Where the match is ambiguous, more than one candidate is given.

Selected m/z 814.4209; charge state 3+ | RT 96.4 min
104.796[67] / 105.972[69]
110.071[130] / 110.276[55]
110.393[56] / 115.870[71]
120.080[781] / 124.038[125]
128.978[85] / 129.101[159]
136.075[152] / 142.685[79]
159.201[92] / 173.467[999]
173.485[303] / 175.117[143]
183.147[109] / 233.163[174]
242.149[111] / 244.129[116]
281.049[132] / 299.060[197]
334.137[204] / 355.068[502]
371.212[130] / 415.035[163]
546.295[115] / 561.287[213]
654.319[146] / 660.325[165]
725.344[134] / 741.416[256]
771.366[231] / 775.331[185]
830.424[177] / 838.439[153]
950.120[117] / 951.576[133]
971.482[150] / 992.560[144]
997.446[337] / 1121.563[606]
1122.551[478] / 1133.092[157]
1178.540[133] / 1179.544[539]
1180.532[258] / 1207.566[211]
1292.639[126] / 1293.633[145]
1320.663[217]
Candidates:
* DRGEAEIPEPLLPWLASQYTR (prob. 90%)
Modified residues: none
Molecular formula: C110H169N29O34
Error: +0.9 ppm
Intensity explained: 24%
Backbone bonds with an ion: 8 of 20
Protein match: SUN domain-containing 1-like protein (ROHU_003797, A0A498NTM2)
Position in protein: 378-398
Taxon: Labeo rohita
Neutral mass: 2440.241 Da
Stretches of unproven order: D1-I7, P8-E9, P10-L11, P13-W14, S17-T20
Matched peaks: 136.075 = imm. Y | 175.117 = y_1 | 561.287 = y_9^2+ | 654.319 = y_5 | 725.344 = y_6 | 771.366 = b_7 | 838.439 = y_7 | 997.446 = b_9 | 1121.563 = y_9 | 1207.566 = b_11 | 1320.663 = b_12

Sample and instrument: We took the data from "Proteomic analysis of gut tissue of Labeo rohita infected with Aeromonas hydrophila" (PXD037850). The sample is from Labeo rohita. Sample details: material: intestine tissue; treatment: vehicle (PBS injection); time: 48 hours post infection. Protease used: trypsin. Fragmentation was carried out by HCD, with Orbitrap Fusion as the instrument.